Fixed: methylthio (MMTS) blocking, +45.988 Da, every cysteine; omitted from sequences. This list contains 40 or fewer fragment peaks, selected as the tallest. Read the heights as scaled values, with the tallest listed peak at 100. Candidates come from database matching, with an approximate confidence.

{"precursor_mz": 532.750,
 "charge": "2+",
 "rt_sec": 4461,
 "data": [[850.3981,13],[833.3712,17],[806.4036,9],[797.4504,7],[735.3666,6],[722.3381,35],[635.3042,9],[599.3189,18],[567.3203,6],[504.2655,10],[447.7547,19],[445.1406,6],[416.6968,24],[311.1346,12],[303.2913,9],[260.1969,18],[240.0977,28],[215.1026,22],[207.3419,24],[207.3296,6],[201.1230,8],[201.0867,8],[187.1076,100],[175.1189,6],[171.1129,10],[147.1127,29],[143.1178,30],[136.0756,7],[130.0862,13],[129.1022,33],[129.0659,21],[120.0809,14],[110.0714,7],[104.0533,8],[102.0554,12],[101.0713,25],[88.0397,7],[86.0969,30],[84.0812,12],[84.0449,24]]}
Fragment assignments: immonium E-H2O = 84.04, immonium K-NH3 = 84.08, immonium L/I = 86.10, a1 = 88.04, immonium Q = 101.07, immonium E = 102.06, immonium M = 104.05, y1-H2O = 129.10, y1-NH3 = 130.09, y1 = 147.11, a2 = 187.11, b2 = 215.10, y2 = 260.20, y7-H2O^2+ = 416.70, y4 = 504.27, y5 = 635.30, y6 = 722.34, y7-NH3 = 833.37, y7 = 850.40
Candidate sequences: {"DVQSMDELK": "confident, 99%"}
Modifications: none | Theoretical neutral mass: 1063.4856 Da | Cleavages seen: 6 of 8 | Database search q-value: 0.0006 | Species: Mus musculus | Neutral mass: 1063.485 Da | Order taken from the database: D1-V2, D6-E7

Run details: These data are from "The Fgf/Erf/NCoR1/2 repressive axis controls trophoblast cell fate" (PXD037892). The sample under study is from Mus musculus. The digest was prepared with trypsin. Fragmentation was done with HCD.